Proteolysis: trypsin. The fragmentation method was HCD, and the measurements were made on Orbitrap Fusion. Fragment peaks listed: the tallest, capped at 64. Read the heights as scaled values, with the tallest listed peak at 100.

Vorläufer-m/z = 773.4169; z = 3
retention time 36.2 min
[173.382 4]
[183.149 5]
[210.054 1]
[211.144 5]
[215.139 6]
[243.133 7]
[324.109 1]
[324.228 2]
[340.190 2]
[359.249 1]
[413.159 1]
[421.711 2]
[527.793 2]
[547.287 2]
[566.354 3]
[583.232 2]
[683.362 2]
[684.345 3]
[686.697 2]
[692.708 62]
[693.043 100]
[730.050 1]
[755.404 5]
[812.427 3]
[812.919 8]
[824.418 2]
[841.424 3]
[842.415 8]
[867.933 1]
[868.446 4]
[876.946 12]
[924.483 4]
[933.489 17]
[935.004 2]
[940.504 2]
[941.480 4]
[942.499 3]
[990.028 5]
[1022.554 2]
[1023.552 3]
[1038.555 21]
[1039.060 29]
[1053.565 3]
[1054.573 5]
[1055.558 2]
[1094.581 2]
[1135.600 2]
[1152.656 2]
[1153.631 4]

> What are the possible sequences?
IEPLLQDEQVVLVSAHGN[+0.9840]SLR
Probability correct: 90%
Not ruled out: none found

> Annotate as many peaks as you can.
  215.139 a2
  243.133 b2
  324.228 int PLL
  340.190 b3
  421.711 y8^2+
  527.793 y10^2+
  547.287 y5
  566.354 b5
  684.345 y6
  692.708 y19^3+
  693.043 y19^3+ isotope
  755.404 y14^2+
  812.919 y15^2+
  842.415 y8
  867.933 y16-H2O^2+
  868.446 y16-NH3^2+
  876.946 y16^2+
  924.483 y17-H2O^2+
  933.489 y17^2+
  941.480 y9
  990.028 y18^2+
  1038.555 y19^2+
  1039.060 y19^2+ isotope
  1054.573 y10
  1094.581 y20-NH3^2+
  1153.631 y11